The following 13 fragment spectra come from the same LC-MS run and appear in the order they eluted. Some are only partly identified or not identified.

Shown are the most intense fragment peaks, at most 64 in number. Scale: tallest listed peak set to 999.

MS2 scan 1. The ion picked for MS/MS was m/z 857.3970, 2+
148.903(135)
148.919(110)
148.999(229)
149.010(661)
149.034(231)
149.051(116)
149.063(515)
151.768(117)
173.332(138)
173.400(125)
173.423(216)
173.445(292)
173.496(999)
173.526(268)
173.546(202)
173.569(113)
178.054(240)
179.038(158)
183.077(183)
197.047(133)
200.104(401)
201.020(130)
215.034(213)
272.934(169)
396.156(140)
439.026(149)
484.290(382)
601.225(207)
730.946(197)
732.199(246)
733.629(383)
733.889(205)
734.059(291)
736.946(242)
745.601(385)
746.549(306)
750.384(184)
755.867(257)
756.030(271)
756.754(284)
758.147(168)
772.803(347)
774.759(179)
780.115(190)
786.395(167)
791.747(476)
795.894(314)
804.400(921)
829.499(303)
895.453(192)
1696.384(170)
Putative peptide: no confident match
Measured neutral mass: 1712.779 Da

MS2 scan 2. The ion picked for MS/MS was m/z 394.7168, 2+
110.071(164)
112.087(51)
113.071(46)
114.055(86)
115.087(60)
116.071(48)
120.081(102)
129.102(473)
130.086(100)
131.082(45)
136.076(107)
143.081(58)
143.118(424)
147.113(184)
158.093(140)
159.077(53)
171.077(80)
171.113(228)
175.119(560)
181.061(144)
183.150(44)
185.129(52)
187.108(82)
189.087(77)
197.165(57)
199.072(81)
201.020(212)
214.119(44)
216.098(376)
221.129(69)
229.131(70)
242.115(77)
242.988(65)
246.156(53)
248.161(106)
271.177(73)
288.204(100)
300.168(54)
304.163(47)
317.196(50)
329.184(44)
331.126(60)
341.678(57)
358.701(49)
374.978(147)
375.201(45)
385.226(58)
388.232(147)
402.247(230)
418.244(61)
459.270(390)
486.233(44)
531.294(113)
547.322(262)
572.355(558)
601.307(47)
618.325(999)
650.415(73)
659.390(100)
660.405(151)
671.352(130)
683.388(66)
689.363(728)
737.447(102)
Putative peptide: VASENLR (0.95)
Explained intensity: 41%
Cleavages seen: 6 of 6
Measured neutral mass: 787.419 Da
Marked peaks:
m/z 618.33: y5
m/z 689.36: y6
m/z 175.12: y1
m/z 143.12: a2
m/z 402.25: y3
m/z 171.11: b2
m/z 158.09: y1-NH3
m/z 671.35: y6-H2O
m/z 531.29: y4
m/z 288.20: y2
m/z 271.18: y2-NH3
m/z 331.13: int. SEN
m/z 385.23: y3-NH3
m/z 112.09: immonium R-NH3

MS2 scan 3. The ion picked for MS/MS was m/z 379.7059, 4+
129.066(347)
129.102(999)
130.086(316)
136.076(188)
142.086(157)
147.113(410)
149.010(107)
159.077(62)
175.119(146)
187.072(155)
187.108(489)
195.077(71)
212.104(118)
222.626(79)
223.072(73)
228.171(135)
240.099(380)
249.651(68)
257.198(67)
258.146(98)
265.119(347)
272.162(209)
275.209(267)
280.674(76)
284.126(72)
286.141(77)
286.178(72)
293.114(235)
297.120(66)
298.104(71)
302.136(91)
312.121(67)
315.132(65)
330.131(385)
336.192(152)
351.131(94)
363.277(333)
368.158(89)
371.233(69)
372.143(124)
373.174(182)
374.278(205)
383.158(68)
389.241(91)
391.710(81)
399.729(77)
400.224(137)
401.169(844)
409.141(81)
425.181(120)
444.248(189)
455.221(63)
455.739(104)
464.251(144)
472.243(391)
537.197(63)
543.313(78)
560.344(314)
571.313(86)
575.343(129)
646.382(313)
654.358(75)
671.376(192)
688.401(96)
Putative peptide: unassigned
Measured neutral mass: 1514.794 Da

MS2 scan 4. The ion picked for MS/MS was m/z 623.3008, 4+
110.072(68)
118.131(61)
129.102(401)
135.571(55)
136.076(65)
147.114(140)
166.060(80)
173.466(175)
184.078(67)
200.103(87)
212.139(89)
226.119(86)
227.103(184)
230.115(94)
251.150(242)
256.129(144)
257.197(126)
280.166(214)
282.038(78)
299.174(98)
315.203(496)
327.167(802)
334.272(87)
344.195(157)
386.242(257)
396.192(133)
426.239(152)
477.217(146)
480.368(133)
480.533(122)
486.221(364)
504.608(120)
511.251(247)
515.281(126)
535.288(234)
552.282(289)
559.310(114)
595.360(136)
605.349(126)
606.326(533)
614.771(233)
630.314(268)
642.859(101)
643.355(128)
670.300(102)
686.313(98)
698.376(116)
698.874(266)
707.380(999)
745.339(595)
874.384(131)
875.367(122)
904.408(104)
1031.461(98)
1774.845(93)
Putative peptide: none found
Measured neutral mass: 2489.174 Da

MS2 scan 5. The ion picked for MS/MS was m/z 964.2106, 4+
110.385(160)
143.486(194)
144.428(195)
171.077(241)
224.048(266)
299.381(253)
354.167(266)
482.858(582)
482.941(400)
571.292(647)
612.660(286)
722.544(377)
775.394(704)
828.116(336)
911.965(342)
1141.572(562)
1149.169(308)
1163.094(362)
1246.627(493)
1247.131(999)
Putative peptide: unidentified
Measured neutral mass: 3852.813 Da

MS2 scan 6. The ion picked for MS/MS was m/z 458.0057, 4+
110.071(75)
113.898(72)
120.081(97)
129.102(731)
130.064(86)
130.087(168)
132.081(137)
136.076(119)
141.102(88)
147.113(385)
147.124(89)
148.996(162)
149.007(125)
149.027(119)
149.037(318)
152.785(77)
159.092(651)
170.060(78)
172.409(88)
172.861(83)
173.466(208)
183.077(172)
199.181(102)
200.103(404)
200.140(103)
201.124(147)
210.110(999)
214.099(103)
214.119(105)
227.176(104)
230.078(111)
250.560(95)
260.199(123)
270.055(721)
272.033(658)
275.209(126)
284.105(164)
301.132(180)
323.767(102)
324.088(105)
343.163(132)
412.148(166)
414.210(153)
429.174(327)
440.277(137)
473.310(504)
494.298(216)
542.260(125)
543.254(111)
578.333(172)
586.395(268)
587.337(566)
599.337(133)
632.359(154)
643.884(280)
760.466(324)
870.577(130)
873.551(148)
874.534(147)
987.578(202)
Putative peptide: unidentified
Measured neutral mass: 1827.994 Da

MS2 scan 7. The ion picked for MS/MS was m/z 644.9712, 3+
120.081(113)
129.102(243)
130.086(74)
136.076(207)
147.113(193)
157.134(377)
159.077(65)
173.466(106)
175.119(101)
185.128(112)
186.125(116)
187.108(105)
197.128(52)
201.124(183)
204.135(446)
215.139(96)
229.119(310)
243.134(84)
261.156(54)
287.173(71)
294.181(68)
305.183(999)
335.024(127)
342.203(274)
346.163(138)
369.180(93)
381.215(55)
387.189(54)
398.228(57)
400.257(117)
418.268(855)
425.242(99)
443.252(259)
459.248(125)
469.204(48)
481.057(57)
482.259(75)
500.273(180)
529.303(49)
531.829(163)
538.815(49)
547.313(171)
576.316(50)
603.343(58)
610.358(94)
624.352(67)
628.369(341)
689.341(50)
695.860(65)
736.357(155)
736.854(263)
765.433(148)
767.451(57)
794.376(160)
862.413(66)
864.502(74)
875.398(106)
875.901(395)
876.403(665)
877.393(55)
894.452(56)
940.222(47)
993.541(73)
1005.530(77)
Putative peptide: unassigned
Measured neutral mass: 1931.892 Da

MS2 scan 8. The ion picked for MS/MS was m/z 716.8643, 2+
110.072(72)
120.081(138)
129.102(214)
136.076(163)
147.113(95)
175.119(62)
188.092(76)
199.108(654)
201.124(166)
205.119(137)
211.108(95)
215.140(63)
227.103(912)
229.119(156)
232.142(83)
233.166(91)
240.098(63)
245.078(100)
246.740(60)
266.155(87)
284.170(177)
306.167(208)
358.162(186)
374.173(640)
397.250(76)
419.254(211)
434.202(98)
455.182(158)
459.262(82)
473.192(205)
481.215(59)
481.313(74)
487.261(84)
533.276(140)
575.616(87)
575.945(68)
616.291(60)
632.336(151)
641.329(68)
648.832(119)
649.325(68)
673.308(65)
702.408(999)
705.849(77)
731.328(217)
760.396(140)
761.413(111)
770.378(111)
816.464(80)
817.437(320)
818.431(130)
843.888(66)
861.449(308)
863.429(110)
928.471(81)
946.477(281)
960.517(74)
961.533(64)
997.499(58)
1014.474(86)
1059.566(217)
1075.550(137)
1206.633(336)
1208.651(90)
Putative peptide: no reliable match
Measured neutral mass: 1431.714 Da

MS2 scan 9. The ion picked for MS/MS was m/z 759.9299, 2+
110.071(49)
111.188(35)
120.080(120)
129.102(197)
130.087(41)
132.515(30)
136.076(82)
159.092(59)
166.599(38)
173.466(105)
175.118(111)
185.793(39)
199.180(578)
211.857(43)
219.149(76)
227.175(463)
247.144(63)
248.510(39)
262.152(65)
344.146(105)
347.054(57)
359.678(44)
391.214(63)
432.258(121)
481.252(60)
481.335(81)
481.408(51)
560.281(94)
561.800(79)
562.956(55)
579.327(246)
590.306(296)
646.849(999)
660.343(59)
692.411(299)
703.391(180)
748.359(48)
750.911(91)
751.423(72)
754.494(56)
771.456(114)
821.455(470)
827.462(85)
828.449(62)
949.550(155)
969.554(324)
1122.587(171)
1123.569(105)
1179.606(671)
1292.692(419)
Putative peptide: unassigned
Measured neutral mass: 1517.845 Da

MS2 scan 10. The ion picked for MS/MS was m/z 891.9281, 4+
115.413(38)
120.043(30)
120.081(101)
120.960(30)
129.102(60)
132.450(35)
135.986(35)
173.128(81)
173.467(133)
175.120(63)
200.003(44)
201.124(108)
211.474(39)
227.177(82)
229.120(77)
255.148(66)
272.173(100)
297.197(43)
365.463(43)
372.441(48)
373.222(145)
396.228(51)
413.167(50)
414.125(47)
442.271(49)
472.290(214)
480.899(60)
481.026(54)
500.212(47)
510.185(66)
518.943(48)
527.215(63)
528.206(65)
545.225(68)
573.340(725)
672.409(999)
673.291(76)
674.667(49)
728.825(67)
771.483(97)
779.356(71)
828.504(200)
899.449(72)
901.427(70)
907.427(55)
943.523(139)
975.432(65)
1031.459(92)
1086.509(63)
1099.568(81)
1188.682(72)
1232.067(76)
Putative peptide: no peptide assigned
Measured neutral mass: 3563.683 Da

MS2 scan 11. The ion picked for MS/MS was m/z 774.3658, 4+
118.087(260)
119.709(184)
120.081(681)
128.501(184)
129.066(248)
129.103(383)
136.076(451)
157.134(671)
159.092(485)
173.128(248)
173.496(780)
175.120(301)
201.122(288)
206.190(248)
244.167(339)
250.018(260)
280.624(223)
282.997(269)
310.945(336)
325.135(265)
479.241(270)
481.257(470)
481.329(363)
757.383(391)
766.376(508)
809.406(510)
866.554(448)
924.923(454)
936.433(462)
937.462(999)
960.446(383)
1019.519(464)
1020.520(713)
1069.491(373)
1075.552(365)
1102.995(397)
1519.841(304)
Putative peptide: unassigned
Measured neutral mass: 3093.434 Da

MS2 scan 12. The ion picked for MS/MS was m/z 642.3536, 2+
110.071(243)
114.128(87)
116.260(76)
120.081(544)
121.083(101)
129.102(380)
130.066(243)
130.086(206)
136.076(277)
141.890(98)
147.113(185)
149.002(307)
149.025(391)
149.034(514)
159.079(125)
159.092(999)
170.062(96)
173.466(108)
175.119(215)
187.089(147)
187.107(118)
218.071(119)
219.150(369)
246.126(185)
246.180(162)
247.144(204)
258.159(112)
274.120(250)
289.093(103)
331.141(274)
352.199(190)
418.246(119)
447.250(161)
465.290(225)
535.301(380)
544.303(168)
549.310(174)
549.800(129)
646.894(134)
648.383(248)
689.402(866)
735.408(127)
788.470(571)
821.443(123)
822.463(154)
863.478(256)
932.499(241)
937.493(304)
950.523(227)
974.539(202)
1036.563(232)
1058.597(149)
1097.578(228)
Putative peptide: KFADVFAEKTK (0.65)
Measured neutral mass: 1282.693 Da
Marked peaks:
m/z 120.08: immonium F
m/z 129.10: y1-H2O
m/z 937.49: y8
m/z 1036.56: b9
m/z 130.09: y1-NH3
m/z 147.11: y1
m/z 822.46: y7
m/z 258.16: b2-H2O
m/z 121.08: immonium F iso1

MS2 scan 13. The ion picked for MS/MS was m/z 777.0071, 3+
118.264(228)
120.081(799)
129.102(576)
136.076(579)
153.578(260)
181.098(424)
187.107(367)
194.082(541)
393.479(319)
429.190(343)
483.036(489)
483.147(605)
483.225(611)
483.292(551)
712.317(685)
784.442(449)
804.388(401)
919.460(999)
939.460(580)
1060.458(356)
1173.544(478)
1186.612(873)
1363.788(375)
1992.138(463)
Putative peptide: unidentified
Measured neutral mass: 2327.999 Da

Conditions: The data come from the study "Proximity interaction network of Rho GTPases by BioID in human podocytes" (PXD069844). Material from Homo sapiens was analysed. Doxycycline-induced BirA-Rho GTPase, 50 uM biotin 16 h, RIPA lysis, streptavidin pulldown, gel stacking band, trypsin digestion, nanoLC 3 h gradient, Orbitrap Fusion HCD, Mascot search. Sample details: material: immortalized podocytes, streptavidin pulldown; treatment: BioID bait Cdc42; genotype: wild type. Protease used: trypsin. MS instrument: Orbitrap Fusion.